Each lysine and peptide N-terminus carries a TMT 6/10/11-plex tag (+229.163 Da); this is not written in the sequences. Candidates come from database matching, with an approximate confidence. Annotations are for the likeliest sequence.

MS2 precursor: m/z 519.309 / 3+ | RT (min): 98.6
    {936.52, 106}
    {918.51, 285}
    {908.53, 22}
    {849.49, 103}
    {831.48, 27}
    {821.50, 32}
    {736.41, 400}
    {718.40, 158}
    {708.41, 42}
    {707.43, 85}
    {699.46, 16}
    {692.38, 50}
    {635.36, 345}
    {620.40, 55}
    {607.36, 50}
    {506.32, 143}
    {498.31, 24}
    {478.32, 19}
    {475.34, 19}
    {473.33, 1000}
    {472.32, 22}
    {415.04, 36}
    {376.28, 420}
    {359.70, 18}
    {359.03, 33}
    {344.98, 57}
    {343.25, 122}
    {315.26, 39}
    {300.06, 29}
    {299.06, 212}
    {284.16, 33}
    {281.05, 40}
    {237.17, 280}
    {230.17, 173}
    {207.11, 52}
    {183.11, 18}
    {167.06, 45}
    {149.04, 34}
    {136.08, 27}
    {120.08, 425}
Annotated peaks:
376.28  y1 +K
473.33  y2 +P
237.17  y2(2+)
620.40  y3 +F
707.43  y4 +S
343.25  b1 +L
506.32  b2 +Y
635.36  b3 +E
736.41  b4 +T
849.49  b5 +L
936.52  b6 +S
718.40  b4-H2O
831.48  b5-H2O
918.51  b6-H2O
315.26  a1
478.32  a2
607.36  a3
708.41  a4
821.50  a5
908.53  a6
120.08  imm. F
136.08  imm. Y
230.17  intact tag
Sequence: LYETLSFPK - firm
Formula: C69[13C]8H120N12[15N]2O19; Calculated mass: 1554.9063 Da; Backbone bonds with an ion: 8 of 8; Observed mass: 1554.905 Da; Order not shown by the fragments: none

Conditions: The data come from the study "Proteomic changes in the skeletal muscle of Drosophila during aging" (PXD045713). Biological source: Drosophila melanogaster. Experimental condition: run type: fraction series; strain: w1118; material: thorax (skeletal muscle), male; mixed conditions: age 1 week and 8 weeks; fraction: 7. Protein digestion was performed with trypsin. Tandem mass spectra were obtained on Orbitrap Fusion by means of HCD fragmentation.